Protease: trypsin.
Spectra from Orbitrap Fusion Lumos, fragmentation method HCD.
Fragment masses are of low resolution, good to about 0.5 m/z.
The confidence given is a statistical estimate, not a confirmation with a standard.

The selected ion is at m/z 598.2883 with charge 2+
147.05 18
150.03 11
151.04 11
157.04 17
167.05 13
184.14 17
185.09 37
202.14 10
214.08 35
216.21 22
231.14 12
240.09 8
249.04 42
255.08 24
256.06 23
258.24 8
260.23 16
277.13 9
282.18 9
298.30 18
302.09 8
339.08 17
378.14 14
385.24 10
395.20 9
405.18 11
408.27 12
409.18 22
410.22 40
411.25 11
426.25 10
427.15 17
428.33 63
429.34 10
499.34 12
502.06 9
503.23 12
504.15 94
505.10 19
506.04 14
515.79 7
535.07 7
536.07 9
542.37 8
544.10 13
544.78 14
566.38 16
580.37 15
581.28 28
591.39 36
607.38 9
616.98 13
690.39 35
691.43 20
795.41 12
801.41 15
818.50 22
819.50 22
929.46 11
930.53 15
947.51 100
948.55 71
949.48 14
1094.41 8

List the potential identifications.
- TM(ox)EQVM(diox)PALK (confidence 0.90)

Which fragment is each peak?
147.05 (y(1)), 231.14 (b(2)-H2O), 249.04 (b(2)), 260.23 (y(2)), 378.14 (b(3)), 410.22 (y(7)(2+) or y(4)-H2O), 428.33 (y(4)), 429.34 (y(4) M+1), 591.39 (y(5)), 690.39 (y(6)), 691.43 (y(6) M+1), 801.41 (y(7)-NH3), 818.50 (y(7)), 929.46 (y(8)-H2O), 947.51 (y(8)), 948.55 (y(8) M+1), 1094.41 (y(9))

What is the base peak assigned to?
It is y(8) at m/z 947.51: the last 8 residues (EQVMPALK), charge 1+.

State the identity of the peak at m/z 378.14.
The signal at m/z 378.14 is annotated b(3): the first 3 residues (TME), charge 1+.